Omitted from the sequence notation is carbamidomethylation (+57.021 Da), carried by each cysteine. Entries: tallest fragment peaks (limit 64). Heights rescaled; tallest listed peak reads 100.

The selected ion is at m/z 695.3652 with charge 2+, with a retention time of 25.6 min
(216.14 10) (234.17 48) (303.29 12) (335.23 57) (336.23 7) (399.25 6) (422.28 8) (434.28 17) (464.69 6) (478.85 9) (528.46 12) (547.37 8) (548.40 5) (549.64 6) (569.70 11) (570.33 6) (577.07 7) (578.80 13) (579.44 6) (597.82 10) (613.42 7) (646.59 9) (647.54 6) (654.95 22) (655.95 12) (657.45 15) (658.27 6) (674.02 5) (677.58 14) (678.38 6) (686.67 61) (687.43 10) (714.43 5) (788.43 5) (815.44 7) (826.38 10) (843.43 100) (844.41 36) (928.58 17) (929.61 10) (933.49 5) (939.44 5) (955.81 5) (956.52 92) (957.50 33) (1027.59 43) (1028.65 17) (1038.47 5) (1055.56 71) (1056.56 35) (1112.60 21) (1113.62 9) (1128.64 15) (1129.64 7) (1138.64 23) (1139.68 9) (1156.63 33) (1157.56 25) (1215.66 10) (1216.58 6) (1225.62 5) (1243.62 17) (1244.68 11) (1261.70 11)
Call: RLEEEGEIVTSK (0.99)
PTMs: none
Chemical formula: C58H100N16O23
Precursor mass error: +0.8 ppm
Cleavages seen: 8 of 11
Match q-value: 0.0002
Stretches of unproven order: R1-E3
Fragment assignments:
216.14  y2-H2O
234.17  y2
335.23  y3
399.25  b3
422.28  b7++
434.28  y4
478.85  b8++
528.46  b9++ or b4
547.37  y5
578.80  b10++
657.45  b5
658.27  b5 isotope
686.67  parent-H2O++
714.43  b6
815.44  a7
826.38  b7-NH3
843.43  b7
844.41  b7 isotope
939.44  b8-NH3
956.52  b8
957.50  b8 isotope
1038.47  b9-NH3
1055.56  b9
1056.56  b9 isotope
1128.64  a10
1138.64  b10-H2O
1139.68  b10-H2O isotope
1156.63  b10
1157.56  b10 isotope
1215.66  y11-H2O or a11
1225.62  b11-H2O
1243.62  b11
1244.68  b11 isotope

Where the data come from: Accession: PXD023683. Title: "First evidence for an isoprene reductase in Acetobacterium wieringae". Sample conditions: organism: enrichment culture (Acetobacterium wieringae and Comamonas sp.); material: cells; medium: H2/bicarbonate minimal medium; treatment: isoprene; time: 10 days. Proteolysis: trypsin. Precursors were fragmented using HCD; instrument: Orbitrap Fusion Lumos. Fragments were measured at unit resolution, so match them within 0.5 m/z.